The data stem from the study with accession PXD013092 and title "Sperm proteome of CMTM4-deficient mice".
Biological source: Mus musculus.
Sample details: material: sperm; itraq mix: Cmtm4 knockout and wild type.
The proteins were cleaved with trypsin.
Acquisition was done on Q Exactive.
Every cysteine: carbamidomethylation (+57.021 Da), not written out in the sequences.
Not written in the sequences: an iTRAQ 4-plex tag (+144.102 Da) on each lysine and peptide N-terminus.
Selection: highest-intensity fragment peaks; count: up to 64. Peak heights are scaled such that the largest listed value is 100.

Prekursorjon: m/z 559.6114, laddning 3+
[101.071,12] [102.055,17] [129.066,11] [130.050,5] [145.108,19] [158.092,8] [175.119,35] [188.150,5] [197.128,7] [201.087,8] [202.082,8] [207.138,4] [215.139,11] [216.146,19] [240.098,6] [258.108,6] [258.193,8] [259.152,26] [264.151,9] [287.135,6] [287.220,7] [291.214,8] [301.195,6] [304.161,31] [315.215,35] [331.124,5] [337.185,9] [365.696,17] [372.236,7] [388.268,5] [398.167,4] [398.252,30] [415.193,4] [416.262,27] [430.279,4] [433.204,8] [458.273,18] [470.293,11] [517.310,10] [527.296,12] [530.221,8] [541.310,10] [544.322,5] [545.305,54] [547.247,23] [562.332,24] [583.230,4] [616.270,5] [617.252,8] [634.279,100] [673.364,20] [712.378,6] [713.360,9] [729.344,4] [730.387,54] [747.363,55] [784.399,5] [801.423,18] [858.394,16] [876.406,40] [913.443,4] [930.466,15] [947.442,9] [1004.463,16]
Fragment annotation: y1 (175.119), y2 (304.161), y3 (433.204), y4 (547.247), y5 (634.279), y6 (747.363), y7 (876.406), y8 (947.442), y9 (1004.463), b1 (216.146), b2 (315.215), b3 (416.262), b4 (545.305), b5 (673.364), b6 (730.387), b7 (801.423), b8 (930.466), y1-17 (158.092), y2-17 (287.135), y3-18 (415.193), y4-17 (530.221), y5-18 (616.270), y5-17 (617.252), y7-18 (858.394), b3-18 (398.252), b4-18 (527.296), b6-18 (712.378), b6-17 (713.360), b7-17 (784.399), b8-17 (913.443), a1 (188.150), a2 (287.220), a3 (388.268), a4 (517.310), int. GA (129.066), int. AE (201.087), int. SN (202.082), int. EQ-18 (240.098), int. EQ (258.108), int. SNE (331.124), immonium Q (101.071), immonium E (102.055), intact tag (145.108)
Assignment: AVTEQGAELSNEER (secure, 99%)
Mods: only the fixed ones
Formula: C65[13C]3H113N20[15N]O28
Mass error: -0.7 ppm
Explained intensity: 80%
Protein: 14-3-3 protein theta (Ywhaq, P68254)
Measured neutral mass: 1675.812 Da